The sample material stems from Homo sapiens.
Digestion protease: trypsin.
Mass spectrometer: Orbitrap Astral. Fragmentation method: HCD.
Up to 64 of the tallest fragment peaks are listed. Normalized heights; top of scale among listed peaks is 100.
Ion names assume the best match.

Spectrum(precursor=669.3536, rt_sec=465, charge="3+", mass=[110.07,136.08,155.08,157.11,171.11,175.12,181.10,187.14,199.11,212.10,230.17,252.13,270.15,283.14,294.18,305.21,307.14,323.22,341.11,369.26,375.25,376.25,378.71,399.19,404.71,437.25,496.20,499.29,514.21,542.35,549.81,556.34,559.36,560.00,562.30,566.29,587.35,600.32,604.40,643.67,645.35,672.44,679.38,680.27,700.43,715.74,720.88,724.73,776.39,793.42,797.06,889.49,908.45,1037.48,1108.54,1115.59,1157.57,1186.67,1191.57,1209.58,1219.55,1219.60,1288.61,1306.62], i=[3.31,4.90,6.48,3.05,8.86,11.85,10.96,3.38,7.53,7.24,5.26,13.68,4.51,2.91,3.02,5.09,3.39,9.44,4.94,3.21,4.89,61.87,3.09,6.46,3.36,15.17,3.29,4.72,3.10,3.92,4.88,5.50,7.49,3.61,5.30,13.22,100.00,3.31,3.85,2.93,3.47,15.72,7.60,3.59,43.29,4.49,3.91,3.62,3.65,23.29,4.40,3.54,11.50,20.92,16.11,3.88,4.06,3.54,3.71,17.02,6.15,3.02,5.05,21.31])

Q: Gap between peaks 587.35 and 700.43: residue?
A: The two peaks differ by 113.08; this matches leucine or isoleucine (L/I), residue mass 113.08.

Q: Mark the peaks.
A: 175.12 y1 +R, 437.25 y3 +YV, 566.29 y4 +E, 679.38 y5 +L, 793.42 y6 +N, 908.45 y7 +D, 1037.48 y8 +E, 1108.54 y9 +A, 1209.58 y10 +T, 1306.62 y11 +P, 376.25 b1 +(tmtpro)-A, 587.35 b3 +PN, 700.43 b4 +L, 776.39 y6-NH3, 1191.57 y10-H2O, 1288.61 y11-H2O, 559.36 a3, 672.44 a4, 171.11 internal-PT-CO, 181.10 internal-PT-H2O, 199.11 internal-PT, 212.10 internal-PN, 399.19 internal-PTAE, 514.21 internal-PTAED, 136.08 immonium Y, 305.21 whole tag

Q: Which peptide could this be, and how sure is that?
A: {"(tmtpro)-APNLPTAEDNLEYVR": "confident"}

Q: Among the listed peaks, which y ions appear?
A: y1, y3, y4, y5, y6, y7, y8, y9, y10 and y11.

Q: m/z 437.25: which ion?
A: Identity of m/z 437.25: y3 - the last 3 residues (YVR), charge 1+.

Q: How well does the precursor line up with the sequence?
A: The calculated m/z equals 669.3553; accordingly, the error equals -2.6 ppm.

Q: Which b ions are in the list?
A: b1, b3 and b4.